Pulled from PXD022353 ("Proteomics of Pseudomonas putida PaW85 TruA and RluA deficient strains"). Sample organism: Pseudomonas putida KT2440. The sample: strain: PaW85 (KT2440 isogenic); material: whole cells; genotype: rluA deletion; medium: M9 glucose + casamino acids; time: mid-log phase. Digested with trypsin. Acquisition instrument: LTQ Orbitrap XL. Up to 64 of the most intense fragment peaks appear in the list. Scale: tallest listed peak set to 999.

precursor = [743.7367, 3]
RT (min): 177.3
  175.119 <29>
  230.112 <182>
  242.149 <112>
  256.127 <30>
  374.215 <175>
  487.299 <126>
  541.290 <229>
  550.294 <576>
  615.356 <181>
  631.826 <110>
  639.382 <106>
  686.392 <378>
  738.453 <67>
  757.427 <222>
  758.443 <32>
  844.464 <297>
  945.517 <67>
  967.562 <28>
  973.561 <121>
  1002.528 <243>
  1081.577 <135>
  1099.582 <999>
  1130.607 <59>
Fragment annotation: y(1) at 175.119, y(3) at 374.215, y(4) at 487.299, y(5) at 615.356, y(6) at 686.392, y(7) at 757.427, y(8) at 844.464, y(9) at 945.517, y(10) at 1002.528, y(11) at 1099.582, y(11) 2+ at 550.294, y(12) 2+ at 631.826, b(6) at 639.382, b(7) at 738.453, b(9) at 967.562, b(10) at 1130.607, y(11)-H2O at 1081.577, y(11)-H2O 2+ at 541.290, internal TQ at 230.112, internal LQ at 242.149, internal PGT at 256.127
Sequence: GILQQVVTQYPGTSAAQLAQR
Confidence in the match: 99%
Calculated mass: 2228.1913 Da
Bond coverage: 13 of 20
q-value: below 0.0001
Source protein: Cell division coordinator CpoB (cpoB, P0A130)
Protein positions: 243-263
Order not shown by the fragments: G1-V6, T8-Q9, A19-Q20